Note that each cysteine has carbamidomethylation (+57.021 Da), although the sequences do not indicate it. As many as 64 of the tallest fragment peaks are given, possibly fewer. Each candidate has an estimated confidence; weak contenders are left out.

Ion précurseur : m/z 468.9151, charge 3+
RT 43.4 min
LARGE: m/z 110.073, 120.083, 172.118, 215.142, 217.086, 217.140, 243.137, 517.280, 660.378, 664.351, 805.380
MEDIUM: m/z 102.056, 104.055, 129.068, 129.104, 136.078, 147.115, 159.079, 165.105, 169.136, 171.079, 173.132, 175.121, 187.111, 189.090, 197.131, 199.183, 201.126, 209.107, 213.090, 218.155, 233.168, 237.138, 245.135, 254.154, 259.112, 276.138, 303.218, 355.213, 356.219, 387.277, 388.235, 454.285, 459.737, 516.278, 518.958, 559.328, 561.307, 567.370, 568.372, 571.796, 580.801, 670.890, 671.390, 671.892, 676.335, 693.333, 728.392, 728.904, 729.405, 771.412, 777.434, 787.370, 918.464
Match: MIELIEDEEKR
Certainty: 99%
Elemental formula: C59H101N15O22S
Precursor mass error: +19.1 ppm
Bond coverage: 8 of 10
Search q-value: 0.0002
Protein's organism: Brochothrix thermosphacta
Peak annotations:
| m/z | ion |
|---|---|
| 102.056 | immonium E |
| 104.055 | immonium M |
| 175.121 | y1 |
| 217.140 | a2 |
| 245.135 | b2 |
| 303.218 | y2 |
| 459.737 | y7^2 |
| 516.278 | y8^2 |
| 561.307 | y4 |
| 571.796 | y9-H2O^2 |
| 580.801 | y9^2 |
| 676.335 | y5 |
| 787.370 | y6-H2O |
| 805.380 | y6 |
| 918.464 | y7 |

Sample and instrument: Recorded for this sample: material: bacterial cells; medium: meat simulation medium; time: exponential growth phase. For digestion, trypsin was used. Acquisition: HCD on Q Exactive HF-X.